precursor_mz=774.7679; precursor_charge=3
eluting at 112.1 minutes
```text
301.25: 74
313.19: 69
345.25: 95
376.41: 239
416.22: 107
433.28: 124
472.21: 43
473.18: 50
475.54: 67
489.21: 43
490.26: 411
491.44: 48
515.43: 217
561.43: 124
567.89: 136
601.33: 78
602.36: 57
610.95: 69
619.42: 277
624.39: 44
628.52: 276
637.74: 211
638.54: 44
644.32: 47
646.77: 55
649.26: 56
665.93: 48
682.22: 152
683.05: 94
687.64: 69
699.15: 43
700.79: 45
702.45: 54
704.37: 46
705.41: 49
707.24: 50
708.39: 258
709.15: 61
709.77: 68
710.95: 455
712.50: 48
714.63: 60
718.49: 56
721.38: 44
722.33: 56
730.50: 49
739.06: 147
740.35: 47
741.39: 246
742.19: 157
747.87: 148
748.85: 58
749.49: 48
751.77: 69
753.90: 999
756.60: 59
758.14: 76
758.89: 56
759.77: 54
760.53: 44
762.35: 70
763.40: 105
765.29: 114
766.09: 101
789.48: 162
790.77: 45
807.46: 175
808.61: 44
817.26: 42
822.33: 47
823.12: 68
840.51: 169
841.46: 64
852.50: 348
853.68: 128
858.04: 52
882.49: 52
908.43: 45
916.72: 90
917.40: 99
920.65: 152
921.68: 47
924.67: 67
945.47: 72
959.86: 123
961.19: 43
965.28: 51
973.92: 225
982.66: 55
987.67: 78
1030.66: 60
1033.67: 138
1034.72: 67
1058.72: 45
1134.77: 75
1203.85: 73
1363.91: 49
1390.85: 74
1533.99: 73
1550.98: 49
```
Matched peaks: 710.95 -> b13++ | 490.26 -> y3 | 852.50 -> b15++ | 619.42 -> y4 | 376.41 -> y1 | 973.92 -> b18++ | 789.48 -> y5 | 682.22 -> b12++ | 567.89 -> b9++ | 433.28 -> y2 | 416.22 -> y2-NH3 | 917.40 -> b16++ | 1134.77 -> b9 | 301.25 -> b1 | 1533.99 -> b14 | 1030.66 -> y8 | 1363.91 -> b12 | 491.44 -> y3 iso1
Peptide call: [TMT6plex]-APGPWDPLASAAGLK[Acetyl]EGGK[TMT6plex]
Confidence: near certain
Calculated mass: 2321.2785 Da; Error: +1.4 ppm; Matched intensity: 29%; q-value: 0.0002; Species: Homo sapiens; Neutral mass: 2321.282 Da

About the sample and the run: Species of origin: Homo sapiens. Conditions of this sample: material: cells; health: high grade serous ovarian cancer; extract: acetyl-lysine peptide enrichment (acetylome); multiplexed conditions: cell line pairs (platinum-sensitive and resistant), carboplatin 8 h, 24 h or vehicle, plus bridge channel. Proteins were proteolysed with trypsin. How were the spectra acquired? On Orbitrap Fusion, using CID. The fragment scans are low resolution (about ±0.5 m/z).